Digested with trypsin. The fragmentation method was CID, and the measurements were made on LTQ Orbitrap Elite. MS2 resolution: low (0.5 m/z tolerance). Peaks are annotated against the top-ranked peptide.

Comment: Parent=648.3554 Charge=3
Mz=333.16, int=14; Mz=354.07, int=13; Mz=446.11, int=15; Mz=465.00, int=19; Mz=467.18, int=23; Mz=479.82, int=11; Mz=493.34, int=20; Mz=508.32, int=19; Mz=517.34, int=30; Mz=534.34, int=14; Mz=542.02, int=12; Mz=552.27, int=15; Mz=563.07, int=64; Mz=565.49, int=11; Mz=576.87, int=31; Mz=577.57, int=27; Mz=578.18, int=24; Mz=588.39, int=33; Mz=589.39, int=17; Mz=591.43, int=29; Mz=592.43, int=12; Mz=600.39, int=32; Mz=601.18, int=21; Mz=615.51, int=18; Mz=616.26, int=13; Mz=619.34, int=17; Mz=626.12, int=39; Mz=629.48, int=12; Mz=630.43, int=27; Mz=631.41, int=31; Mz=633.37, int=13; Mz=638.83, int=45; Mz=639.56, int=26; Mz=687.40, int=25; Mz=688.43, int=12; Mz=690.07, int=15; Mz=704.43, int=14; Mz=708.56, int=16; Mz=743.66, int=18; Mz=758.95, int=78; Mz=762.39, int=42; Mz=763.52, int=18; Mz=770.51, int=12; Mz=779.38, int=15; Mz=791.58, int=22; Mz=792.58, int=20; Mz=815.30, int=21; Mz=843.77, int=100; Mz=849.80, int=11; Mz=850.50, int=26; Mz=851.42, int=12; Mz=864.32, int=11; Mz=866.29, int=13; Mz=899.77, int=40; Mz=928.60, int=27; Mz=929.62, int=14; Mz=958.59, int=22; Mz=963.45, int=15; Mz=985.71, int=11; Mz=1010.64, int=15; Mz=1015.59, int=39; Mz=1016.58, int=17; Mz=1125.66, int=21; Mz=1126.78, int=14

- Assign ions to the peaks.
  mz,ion
762.39,y(6)
958.59,y(8) +PV
479.82,y(8)++
1015.59,y(9) +G
508.32,y(9)++
576.87,y(10)++ +H
690.07,y(12)++ +LI
815.30,y(14)++ +LH
843.77,y(15)++ +G
563.07,y(15)+++
791.58,b(8)
465.00,b(9)++ +H
985.71,b(10) +G
493.34,b(10)++
542.02,b(11)++ +P
591.43,b(12)++ +V
770.51,b(15)++ +TEQ
928.60,b(9) or y(17)++
763.52,y(6) isotope
1016.58,y(9) isotope

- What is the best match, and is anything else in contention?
  SGLGLHLIHGPVTEQWAK (99%)